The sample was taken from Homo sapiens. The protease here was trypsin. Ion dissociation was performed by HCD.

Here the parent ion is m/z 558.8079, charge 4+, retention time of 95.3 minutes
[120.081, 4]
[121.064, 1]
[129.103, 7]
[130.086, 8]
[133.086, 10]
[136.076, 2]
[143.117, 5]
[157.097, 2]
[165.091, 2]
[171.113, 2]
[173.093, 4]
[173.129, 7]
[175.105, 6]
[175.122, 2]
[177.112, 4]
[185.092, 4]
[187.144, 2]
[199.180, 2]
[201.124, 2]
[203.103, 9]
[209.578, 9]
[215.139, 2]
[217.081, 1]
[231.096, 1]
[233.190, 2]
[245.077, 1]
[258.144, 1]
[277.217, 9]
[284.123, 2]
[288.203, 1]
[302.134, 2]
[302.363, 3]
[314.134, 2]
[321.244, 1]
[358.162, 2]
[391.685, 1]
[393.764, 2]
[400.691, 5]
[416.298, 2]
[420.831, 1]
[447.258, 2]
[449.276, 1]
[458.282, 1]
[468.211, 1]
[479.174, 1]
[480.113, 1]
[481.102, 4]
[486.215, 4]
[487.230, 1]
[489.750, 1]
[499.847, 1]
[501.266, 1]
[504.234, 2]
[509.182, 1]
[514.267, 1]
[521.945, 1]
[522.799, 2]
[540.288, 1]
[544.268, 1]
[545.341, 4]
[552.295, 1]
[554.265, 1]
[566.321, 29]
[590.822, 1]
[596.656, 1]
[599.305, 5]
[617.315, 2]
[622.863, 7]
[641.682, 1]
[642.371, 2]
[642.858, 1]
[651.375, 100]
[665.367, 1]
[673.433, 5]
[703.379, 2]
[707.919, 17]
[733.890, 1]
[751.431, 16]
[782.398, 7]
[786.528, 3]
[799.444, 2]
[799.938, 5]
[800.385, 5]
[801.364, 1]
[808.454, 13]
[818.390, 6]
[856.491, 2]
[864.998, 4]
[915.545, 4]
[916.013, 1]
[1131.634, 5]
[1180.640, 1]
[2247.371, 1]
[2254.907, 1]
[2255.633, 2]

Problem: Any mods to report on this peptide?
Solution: Negative.

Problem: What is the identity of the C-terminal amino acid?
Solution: Arginine (R)

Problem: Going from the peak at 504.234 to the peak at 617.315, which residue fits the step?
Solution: The difference is 113.081, which corresponds to leucine or isoleucine (L/I), residue mass 113.084.

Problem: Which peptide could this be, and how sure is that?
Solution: TTEATLNSLGISEELKEKLR
Confidence: very high, 99%

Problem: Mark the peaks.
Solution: internal-LG-CO (143.117) | internal-LG (171.113) | internal-AT (173.093) | internal-SL-CO (173.129) | a2 (175.105) | y1 (175.122) | b2-H2O (185.092) | internal-TL-CO (187.144) | internal-SL (201.124) | b2 (203.103) | internal-TL (215.139) | internal-SE (217.081) | internal-TE (231.096) | internal-KE (258.144) | internal-TEA-H2O (284.123) | y2 (288.203) | internal-TEA (302.134) | b3-H2O (314.134) | y6(2+) (393.764) | y3 (416.298) | y7-H2O(2+) (449.276) | y7(2+) (458.282) | b5-H2O (486.215) | b5 (504.234) | y8(2+) (522.799) | y4 (545.341) | y9(2+) (566.321) | b6-H2O (599.305) | b6 (617.315) | y10(2+) (622.863) | y11-H2O(2+) (642.371) | y11-NH3(2+) (642.858) | y11(2+) (651.375) | y5 (673.433) | y12(2+) (707.919) | y13(2+) (751.431) | y6 (786.528) | y14-H2O(2+) (799.444) | y14-NH3(2+) (799.938) | b8-H2O (800.385) | b8-NH3 (801.364) | y14(2+) (808.454) | b8 (818.390) | y15-NH3(2+) (856.491) | y15(2+) (864.998) | y9 (1131.634)

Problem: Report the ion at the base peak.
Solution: It is y11(2+) at m/z 651.375: the last 11 residues (GISEELKEKLR), charge 2+.

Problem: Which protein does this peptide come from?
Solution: Tyrosine-protein kinase receptor UFO (AXL, P30530), residues 508 to 527.

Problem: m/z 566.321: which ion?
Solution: m/z 566.321, ion y9(2+), the last 9 residues (SEELKEKLR), charge 2+.